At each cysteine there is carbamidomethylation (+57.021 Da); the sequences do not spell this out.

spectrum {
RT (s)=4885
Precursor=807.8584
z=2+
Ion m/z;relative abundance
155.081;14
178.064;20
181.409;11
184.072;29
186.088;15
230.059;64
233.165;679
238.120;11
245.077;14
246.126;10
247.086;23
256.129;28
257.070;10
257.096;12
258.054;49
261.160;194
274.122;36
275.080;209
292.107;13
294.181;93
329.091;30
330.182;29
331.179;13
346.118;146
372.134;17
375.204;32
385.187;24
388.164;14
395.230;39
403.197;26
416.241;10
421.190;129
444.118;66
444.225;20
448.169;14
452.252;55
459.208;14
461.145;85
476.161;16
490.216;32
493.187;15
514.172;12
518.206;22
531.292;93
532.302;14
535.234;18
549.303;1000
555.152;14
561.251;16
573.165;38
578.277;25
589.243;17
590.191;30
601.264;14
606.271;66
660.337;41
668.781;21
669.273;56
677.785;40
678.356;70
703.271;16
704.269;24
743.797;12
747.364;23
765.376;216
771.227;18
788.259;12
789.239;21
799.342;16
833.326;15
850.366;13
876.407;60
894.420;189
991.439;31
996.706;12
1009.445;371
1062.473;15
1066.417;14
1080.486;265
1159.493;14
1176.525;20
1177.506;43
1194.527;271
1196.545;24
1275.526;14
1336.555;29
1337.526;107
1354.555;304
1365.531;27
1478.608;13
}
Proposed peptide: FICNADESEPGTFK
Estimated confidence: very strong
Modified residues: only the fixed ones
Intensity explained: 84%
Bonds covered: 10 of 13
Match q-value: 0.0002
Source protein: NADH-quinone oxidoreductase subunit F (nuoF, O66841)
Residues: 89-102
Neutral mass: 1613.702 Da
Termini: one end was not made by the enzyme
Order not shown by the fragments: F1-I2, S8-E9, F13-K14
Ions assigned:
155.081 → int. PG
186.088 → int. NA
233.165 → a2
238.120 → int. PGT-18
245.077 → int. DE
246.126 → int. IC-28
247.086 → int. CN-28
256.129 → int. PGT
261.160 → b2
274.122 → int. IC
275.080 → int. CN
294.181 → y2
346.118 → int. CNA
388.164 → int. ICN
395.230 → y3
403.197 → int. PGTF
421.190 → b3
452.252 → y4
461.145 → int. CNAD
518.206 → b4-17
531.292 → y5-18
535.234 → b4
549.303 → y5
578.277 → a5
589.243 → b5-17
606.271 → b5
660.337 → y6-18
668.781 → y12-18(2+)
669.273 → y12-17(2+)
677.785 → y12(2+)
704.269 → b6-17
747.364 → y7-18
765.376 → y7
799.342 → p-17(2+)
876.407 → y8-18
894.420 → y8
991.439 → y9-18
1009.445 → y9
1062.473 → y10-18
1066.417 → b9
1080.486 → y10
1176.525 → y11-18
1177.506 → y11-17
1194.527 → y11
1336.555 → y12-18
1337.526 → y12-17
1354.555 → y12

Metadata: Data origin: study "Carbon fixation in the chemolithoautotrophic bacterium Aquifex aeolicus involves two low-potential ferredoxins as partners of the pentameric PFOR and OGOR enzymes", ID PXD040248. Source species: Aquifex aeolicus. The sample: strain: VF5; material: cells; medium: SME mineral medium with thiosulfate under H2/CO2; time: late exponential phase; extract: total protein extract (5% SDS), S-Trap digestion. The protein sample was treated with trypsin for digestion. MS/MS on Q Exactive, fragmentation by HCD.